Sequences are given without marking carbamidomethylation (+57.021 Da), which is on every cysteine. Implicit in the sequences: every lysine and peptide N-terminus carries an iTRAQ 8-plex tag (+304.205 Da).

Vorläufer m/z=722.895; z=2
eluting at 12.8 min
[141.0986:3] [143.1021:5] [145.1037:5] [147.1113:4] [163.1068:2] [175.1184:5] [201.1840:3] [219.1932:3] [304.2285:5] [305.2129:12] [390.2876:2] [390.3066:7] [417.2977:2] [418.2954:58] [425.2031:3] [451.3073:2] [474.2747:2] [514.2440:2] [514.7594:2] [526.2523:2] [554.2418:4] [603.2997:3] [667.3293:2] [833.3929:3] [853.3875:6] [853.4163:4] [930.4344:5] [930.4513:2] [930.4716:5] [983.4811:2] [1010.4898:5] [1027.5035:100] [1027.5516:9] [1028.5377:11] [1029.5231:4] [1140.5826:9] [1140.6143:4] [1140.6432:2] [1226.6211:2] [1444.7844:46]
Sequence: IPPTEEIADR [secure, 99%]
Formula: C56[13C]7H105N16[15N]O21; Intensity explained: 66%; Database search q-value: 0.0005; Measured neutral mass: 1443.775 Da
Labelled peaks:
175.12: y1+
833.39: y7+
930.45: y8+
1027.50: y9+
418.30: b1+
1444.78: p+
425.20: PPTE internal
554.24: PPTEE internal
667.33: PPTEEI internal
305.21: tag ion

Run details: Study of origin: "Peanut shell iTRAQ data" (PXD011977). Taxonomy: Arachis hypogaea. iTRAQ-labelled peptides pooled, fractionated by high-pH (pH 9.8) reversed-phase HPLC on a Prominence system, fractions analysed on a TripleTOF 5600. Sample conditions: run type: fraction series; material: shell; extract: high-pH reversed-phase peptide fraction; itraq channels: mixed treatment conditions. The proteins were cleaved with trypsin. Data acquired on TripleTOF 5600.